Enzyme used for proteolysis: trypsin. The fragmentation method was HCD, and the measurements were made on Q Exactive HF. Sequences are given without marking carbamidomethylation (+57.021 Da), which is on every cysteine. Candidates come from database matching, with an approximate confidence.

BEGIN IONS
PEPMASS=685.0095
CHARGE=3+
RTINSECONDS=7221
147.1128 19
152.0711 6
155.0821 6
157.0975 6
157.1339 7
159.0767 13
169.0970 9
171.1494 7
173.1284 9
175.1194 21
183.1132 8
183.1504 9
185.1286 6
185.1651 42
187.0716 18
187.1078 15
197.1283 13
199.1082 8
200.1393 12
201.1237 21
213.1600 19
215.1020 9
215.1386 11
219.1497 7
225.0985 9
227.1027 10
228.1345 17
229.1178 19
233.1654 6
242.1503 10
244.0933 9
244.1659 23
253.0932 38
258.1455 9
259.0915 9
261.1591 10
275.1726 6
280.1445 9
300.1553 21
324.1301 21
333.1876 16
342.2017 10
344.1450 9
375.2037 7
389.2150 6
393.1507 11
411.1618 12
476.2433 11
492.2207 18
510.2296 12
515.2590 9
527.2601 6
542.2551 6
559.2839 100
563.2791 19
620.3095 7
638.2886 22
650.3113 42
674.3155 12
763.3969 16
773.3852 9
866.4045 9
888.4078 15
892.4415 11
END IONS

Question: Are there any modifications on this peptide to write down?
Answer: Negative.

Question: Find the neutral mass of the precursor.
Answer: Mass (neutral) 2052.007 Da, computed as (m/z − 1.00728) × 3.

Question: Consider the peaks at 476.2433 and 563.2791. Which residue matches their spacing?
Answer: The difference is 87.0358, which corresponds to serine (S), residue mass 87.0320.

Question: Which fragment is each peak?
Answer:
y1 +K: 147.11
y2 +Q: 275.17
y3 +N: 389.22
y4 +S: 476.24
y5 +S: 563.28
y6 +S: 650.31
y7 +L: 763.40
y8 +E: 892.44
b2 +GE: 187.07
b3 +L: 300.16
y2-NH3: 258.15
a2: 159.08
int. FVQ: 375.20

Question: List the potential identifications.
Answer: GELFVQVTSAEELSSSNQK (confidence 0.99)

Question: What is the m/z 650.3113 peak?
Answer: For m/z 650.3113, the assignment is y6: the last 6 residues (SSSNQK), charge 1+.

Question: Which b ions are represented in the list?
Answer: b2 and b3.